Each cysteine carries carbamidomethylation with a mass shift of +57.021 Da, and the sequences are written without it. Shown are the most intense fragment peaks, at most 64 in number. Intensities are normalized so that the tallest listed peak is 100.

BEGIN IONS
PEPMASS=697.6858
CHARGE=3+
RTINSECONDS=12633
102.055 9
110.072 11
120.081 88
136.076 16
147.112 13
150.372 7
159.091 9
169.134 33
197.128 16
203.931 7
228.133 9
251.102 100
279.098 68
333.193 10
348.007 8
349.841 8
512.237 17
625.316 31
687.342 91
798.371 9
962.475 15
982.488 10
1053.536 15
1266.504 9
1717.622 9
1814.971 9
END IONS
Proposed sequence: DYIPVEGELLFQPGEAWK (prob. 0.90)
Mods: none
Formula: C99H143N21O29
Monoisotopic mass: 2090.0361 Da
Matched intensity: 84%
Cleavages seen: 5 of 17
Protein match: Integrin beta-4 (ITGB4, P16144)
Residues: 1038-1055
Taxon: Homo sapiens
Residues the ladder does not order: D1-Y2, I3-L10, F11-Q12, P13-A16
Identified fragments: immonium E = 102.06, immonium F = 120.08, immonium Y = 136.08, y(1) = 147.11, immonium W = 159.09, PV-CO internal = 169.13, PV internal = 197.13, a(2) = 251.10, b(2) = 279.10, y(2) = 333.19, PVEGE internal = 512.24, PVEGEL internal = 625.32, y(6) = 687.34, y(7)-NH3 = 798.37, y(8) = 962.48

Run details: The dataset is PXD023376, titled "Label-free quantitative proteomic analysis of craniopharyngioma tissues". Species sampled: Homo sapiens. The sample: material: tumor tissue; clinical group: papillary craniopharyngioma. The digesting enzyme was trypsin. Which instrument and fragmentation? Q Exactive Plus and HCD.